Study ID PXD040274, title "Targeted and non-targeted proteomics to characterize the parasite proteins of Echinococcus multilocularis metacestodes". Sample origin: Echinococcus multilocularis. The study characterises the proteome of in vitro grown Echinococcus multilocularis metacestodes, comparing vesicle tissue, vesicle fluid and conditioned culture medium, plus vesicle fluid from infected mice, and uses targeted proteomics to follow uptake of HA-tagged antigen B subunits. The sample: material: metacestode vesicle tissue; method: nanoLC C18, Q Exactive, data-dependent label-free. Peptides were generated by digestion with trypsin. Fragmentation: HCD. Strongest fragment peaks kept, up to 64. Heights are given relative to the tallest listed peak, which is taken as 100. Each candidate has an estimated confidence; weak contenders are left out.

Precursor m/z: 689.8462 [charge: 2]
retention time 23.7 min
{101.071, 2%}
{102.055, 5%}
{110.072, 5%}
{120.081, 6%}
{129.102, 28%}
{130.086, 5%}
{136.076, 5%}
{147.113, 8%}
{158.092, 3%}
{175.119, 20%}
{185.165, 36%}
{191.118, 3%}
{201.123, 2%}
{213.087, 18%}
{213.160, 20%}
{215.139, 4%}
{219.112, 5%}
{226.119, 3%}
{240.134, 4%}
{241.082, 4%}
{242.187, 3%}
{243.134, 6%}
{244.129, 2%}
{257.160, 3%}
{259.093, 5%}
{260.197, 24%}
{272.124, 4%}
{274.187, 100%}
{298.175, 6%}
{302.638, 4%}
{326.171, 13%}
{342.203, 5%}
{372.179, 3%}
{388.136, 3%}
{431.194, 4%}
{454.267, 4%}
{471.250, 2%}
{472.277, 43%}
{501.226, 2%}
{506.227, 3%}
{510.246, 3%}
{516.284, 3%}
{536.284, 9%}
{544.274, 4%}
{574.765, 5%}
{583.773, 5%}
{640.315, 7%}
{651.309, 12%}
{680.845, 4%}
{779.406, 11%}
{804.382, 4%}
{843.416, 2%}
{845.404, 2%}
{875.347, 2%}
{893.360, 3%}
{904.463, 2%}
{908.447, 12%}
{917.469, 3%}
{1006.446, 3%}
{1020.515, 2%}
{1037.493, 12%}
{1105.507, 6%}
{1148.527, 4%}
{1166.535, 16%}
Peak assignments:
m/z 274.187: y2
m/z 185.165: a2
m/z 175.119: y1
m/z 213.160: b2
m/z 1166.535: y9
m/z 651.309: y5
m/z 1037.493: y8
m/z 908.447: y7
m/z 779.406: y6
m/z 536.284: y4
m/z 640.315: y10²⁺
m/z 1105.507: b9
m/z 243.134: internal LE
m/z 120.081: immonium F
m/z 259.093: internal EE
m/z 102.055: immonium E
m/z 583.773: y9²⁺
m/z 342.203: b3
m/z 574.765: y9-H2O²⁺
m/z 215.139: internal LE-CO
m/z 241.082: internal EE-H2O
m/z 1148.527: y9-H2O
m/z 680.845: p-H2O²⁺
m/z 158.092: y1-NH3
m/z 506.227: internal KDFD
m/z 372.179: internal LEE
m/z 388.136: internal EEE
m/z 510.246: y8-H2O²⁺
m/z 257.160: y2-NH3
m/z 244.129: internal KD
m/z 843.416: b7
m/z 471.250: b4
Call: VLEEEKDFDVR
Assignment confidence: very high
Modified residues: none
Formula: C60H95N15O22
Calculated monoisotopic mass: 1377.6776 Da
Bonds covered: 9 of 10
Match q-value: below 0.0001
Species: Echinococcus multilocularis
Residues whose order the peaks leave open: F8-D9